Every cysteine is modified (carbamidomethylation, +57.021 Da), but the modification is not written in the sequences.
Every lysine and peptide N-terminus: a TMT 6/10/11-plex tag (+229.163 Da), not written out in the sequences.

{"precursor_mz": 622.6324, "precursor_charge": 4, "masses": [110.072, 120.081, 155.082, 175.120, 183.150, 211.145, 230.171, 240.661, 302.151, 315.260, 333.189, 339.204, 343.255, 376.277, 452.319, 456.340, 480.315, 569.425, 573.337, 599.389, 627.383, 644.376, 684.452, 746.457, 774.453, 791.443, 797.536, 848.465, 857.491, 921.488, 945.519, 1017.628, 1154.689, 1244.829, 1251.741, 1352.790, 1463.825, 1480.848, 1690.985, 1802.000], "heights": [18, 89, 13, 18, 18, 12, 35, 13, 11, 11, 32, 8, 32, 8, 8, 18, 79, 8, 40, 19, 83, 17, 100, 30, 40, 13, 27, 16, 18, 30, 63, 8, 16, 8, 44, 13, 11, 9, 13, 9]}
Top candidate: LLLDIPLQTPHKLVDTGR
Reliability: confident, 99%
Other candidates: none
Mods: only the fixed ones
Monoisotopic mass: 2486.4990 Da
Precursor error: +0.6 ppm
Explained intensity: 40%
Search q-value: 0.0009
Precursor neutral mass: 2486.500 Da
Peak identities: 110.072 (imm(H)), 175.120 (y1+), 230.171 (intact tag), 315.260 (a1+), 333.189 (y3+), 339.204 (internal PLQ), 343.255 (b1+), 456.340 (b2+), 569.425 (b3+), 684.452 (b4+), 797.536 (b5+), 1017.628 (y7+), 1154.689 (y8+), 1251.741 (y9+), 1352.790 (y10+), 1463.825 (y11-NH3+), 1480.848 (y11+), 1690.985 (y13+)

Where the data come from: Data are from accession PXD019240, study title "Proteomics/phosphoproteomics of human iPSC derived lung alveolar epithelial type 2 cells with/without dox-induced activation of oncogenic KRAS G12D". The material is from Homo sapiens. The sample: strain: iPSC line with NKX2-1 GFP and SFTPC tdTomato reporters; material: iPSC-derived alveolar epithelial type 2 cells; genotype: doxycycline-inducible KRAS G12D in AAVS1; extract: whole proteome; tmt mix: doxycycline vs vehicle. Protease: trypsin. Measured on Q Exactive HF-X. Fragments with a clear isotope pattern were recalculated as singly charged ions.